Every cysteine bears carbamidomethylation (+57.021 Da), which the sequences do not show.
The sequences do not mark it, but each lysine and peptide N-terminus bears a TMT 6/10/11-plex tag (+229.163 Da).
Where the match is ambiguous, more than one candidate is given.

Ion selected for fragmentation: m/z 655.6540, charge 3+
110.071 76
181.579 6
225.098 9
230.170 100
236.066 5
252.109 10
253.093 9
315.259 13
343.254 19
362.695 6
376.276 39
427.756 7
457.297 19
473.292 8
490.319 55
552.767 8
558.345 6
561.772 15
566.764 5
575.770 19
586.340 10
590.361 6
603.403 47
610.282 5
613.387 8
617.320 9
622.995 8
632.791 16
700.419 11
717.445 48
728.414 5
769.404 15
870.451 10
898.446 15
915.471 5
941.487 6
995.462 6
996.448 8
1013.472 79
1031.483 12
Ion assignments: 376.276 y1 +K | 490.319 y2 +N | 603.403 y3 +L | 717.445 y4 +N | 427.756 y5++ +H | 343.254 b1 +I | 457.297 b2 +N | 586.340 b3 +E | 473.292 y2-NH3 | 700.419 y4-NH3 | 769.404 b5-H3PO4 | 898.446 b6-H3PO4 | 1013.472 b7-H3PO4 | 575.770 b8-H3PO4++ | 632.791 b9-H3PO4++ | 315.259 a1 | 558.345 a3 | 622.995 parent-H3PO4+++ | 225.098 int(DH-CO) | 252.109 int(HN) | 253.093 int(DH) | 110.071 imm H | 230.170 intact tag
Call: INES(+79.97)NEDHNLNK (0.99)
Modifications: phosphorylation on S4; Chemical formula: C73[13C]8H132N21[15N]2O31P; Calculated mass: 1963.9406 Da; Bond coverage: 8 of 11; Source protein: Uncharacterized protein (PF3D7_0710200, Q8IBY8); Observed mass: 1963.940 Da; Residues the ladder does not order: S4-D7

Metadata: The sample was obtained from Plasmodium falciparum 3D7. Experimental condition: strain: 3D7 DiCre PP7-HA:loxP; material: schizonts (saponin-lysed parasite pellet); medium: RPMI 1640 with Albumax II in human erythrocytes; extract: SMOAC phosphopeptide enrichment, basic reversed-phase fractionation; tmt channels: vehicle (DMSO) vs rapamycin-induced PP7 disruption, 5 each; fraction: fraction 4. Digestion protease: trypsin. For these measurements the instrument was Orbitrap Eclipse and fragmentation was done by HCD.